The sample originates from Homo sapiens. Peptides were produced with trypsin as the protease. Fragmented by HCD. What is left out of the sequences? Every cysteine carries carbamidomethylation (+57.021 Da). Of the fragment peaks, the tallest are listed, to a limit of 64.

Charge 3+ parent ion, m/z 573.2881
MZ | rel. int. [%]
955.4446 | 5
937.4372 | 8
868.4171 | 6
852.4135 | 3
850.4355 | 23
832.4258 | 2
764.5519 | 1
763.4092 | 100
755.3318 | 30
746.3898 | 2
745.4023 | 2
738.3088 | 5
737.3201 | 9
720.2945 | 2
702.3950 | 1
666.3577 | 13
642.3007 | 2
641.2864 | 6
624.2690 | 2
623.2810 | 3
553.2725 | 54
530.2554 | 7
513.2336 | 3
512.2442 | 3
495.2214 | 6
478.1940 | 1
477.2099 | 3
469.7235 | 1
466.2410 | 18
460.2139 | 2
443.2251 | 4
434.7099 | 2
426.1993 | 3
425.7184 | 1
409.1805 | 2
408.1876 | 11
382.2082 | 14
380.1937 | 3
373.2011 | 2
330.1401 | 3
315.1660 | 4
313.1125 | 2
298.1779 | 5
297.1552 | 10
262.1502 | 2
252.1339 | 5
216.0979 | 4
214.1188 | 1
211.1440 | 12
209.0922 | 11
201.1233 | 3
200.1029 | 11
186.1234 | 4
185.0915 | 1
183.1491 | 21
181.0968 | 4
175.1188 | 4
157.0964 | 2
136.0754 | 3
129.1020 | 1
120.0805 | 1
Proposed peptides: {"QPAQ(deam)SQNLSPLSGFSR": "75%", "QPAQSQ(deam)NLSPLSGFSR": "15%"}
These differ only in where the modification sits.
Measured neutral mass: 1716.842 Da
Ion assignments, taking the likeliest candidate: 120.0805 = Imm-F; 157.0964 = int SP-CO; 175.1188 = y1; 183.1491 = int PL-CO; 185.0915 = int SP; 201.1233 = int LS; 209.0922 = b2-NH3; 211.1440 = int PL; 216.0979 = int SQ; 262.1502 = y2; 297.1552 = b3; 298.1779 = int LSP; 315.1660 = int NLS; 330.1401 = int SQN; 373.2011 = y7-H2O²⁺; 382.2082 = y7²⁺; 408.1876 = b4-H2O; 425.7184 = y8²⁺; 426.1993 = b4; 443.2251 = int SQNL; 466.2410 = y4; 495.2214 = b5-H2O; 513.2336 = b5; 553.2725 = y5; 623.2810 = b6-H2O; 624.2690 = b6-NH3; 641.2864 = b6; 666.3577 = y6; 737.3201 = b7-H2O; 738.3088 = b7-NH3; 745.4023 = y7-H2O; 746.3898 = y7-NH3; 755.3318 = b7; 763.4092 = y7; 832.4258 = y8-H2O; 850.4355 = y8; 868.4171 = b8; 937.4372 = b9-H2O; 955.4446 = b9